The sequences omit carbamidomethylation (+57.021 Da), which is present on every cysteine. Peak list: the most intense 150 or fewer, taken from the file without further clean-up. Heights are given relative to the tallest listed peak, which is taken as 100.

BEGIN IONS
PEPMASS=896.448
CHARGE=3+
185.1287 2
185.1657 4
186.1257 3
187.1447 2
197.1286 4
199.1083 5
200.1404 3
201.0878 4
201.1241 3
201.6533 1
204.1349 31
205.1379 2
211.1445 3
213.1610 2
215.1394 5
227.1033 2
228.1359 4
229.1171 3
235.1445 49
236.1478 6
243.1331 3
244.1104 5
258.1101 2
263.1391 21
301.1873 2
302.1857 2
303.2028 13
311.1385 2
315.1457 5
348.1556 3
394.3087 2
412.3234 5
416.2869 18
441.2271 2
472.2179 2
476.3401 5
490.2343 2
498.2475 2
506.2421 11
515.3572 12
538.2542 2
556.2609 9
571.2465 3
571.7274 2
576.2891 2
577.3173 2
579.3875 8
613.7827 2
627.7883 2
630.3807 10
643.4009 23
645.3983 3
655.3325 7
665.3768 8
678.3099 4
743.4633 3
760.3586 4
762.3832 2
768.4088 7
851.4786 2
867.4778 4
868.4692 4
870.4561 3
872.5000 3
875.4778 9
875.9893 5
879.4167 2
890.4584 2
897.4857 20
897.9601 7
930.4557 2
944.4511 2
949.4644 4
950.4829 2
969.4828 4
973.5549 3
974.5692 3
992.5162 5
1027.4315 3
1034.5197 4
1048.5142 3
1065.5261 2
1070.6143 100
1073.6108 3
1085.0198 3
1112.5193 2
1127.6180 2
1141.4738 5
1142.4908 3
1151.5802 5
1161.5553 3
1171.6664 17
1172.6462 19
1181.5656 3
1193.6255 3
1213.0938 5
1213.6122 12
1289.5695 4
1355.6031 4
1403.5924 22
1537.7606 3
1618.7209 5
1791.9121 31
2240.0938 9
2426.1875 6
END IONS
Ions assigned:
y(2) +GK: 204.1349
y(3) +V: 303.2028
y(4) +L: 416.2869
y(5) +V: 515.3572
y(6) +D: 630.3807
y(7) +I: 743.4633
y(8) +E: 872.5000
y(9) +T: 973.5549
y(10) +P: 1070.6143
y(11) +T: 1171.6664
y(23)++: 1213.0938
b(2) +YV: 263.1391
b(4) +WG: 506.2421
b(12): 1289.5695
b(13) +N: 1403.5924
y(2)-H2O: 186.1257
y(11)-H2O++: 577.3173
a(2): 235.1445
p-H2O+++: 890.4584
int(VL-CO): 185.1657
int(IT-CO): 187.1447
int(IT-H2O): 197.1286
int(TP): 199.1083
int(NI-CO): 200.1404
int(ID-CO): 201.1241
int(VL): 213.1610
int(IT): 215.1394
int(NI): 228.1359
int(ID): 229.1171
int(EI): 243.1331
int(WG): 244.1104
int(WGA): 315.1457
int(PTEID): 556.2609
int(PTEIDV): 655.3325
y(2) isotope: 205.1379
a(2) isotope: 236.1478
Sequence: YVWGAQEGGTFANITPTEIDVLVGK and a sodium ion in place of a proton (+21.982 Da), position not fixed by the fragments (confidence 90%)
Protein's organism: Danio rerio

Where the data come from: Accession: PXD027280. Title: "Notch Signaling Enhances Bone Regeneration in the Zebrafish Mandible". The sample material stems from Danio rerio. The sample: material: regenerating mandible tissue. Cleaved with trypsin. The spectra were recorded on Q Exactive HF. Charge deconvolution was applied to those fragments whose charge was readable.